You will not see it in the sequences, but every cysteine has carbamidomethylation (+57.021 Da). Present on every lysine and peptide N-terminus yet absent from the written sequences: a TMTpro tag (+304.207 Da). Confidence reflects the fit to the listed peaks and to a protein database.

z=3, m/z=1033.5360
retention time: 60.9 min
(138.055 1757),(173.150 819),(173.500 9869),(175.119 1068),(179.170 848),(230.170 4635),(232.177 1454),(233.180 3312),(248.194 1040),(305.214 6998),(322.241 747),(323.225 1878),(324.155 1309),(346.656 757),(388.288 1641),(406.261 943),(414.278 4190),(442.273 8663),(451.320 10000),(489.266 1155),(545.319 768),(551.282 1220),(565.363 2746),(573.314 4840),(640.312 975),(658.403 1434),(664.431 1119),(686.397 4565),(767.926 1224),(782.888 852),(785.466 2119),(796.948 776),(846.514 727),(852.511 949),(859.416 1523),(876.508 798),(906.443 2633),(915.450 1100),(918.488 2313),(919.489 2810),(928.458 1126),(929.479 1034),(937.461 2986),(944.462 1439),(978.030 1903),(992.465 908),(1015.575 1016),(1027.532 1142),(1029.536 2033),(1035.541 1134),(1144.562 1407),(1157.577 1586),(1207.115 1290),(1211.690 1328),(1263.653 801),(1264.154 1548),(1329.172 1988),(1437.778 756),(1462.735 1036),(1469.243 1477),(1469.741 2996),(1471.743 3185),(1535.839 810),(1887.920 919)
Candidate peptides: {"HMLVEDDYTRPPEPVYSTVNK": "highly likely, 90%"}
Theoretical neutral mass: 3097.6040 Da
Mass error: -5.7 ppm
Matched intensity: 54%
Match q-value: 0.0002
Species: Rattus norvegicus
Neutral mass: 3097.586 Da
Labelled peaks: 451.320 -> y_1; 442.273 -> b_1; 305.214 -> intact tag; 573.314 -> b_2; 686.397 -> b_3; 414.278 -> a_1; 565.363 -> y_2; 785.466 -> b_4; 1029.536 -> b_6; 1329.172 -> y_20++; 978.030 -> y_14++; 1157.577 -> y_17++; 1264.154 -> y_19++ M+1; 944.462 -> b_13++; 658.403 -> a_3; 1144.562 -> b_7; 1211.690 -> y_8; 324.155 -> int. PPE; 1207.115 -> y_18++; 767.926 -> y_11++; 1027.532 -> parent-H2O+++; 1035.541 -> y_15++; 664.431 -> y_3; 1015.575 -> y_6; 852.511 -> y_5; 1887.920 -> b_13; 782.888 -> b_10++; 1263.653 -> y_19++; 545.319 -> a_2; 1437.778 -> y_10

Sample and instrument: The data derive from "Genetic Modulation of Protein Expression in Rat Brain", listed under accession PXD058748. Taxon: Rattus norvegicus. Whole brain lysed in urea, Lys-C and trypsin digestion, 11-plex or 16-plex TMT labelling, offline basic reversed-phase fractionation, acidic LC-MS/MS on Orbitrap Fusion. The sample: material: whole brain. Proteolysis was carried out with trypsin. Fragmentation: HCD; instrument: Orbitrap Fusion.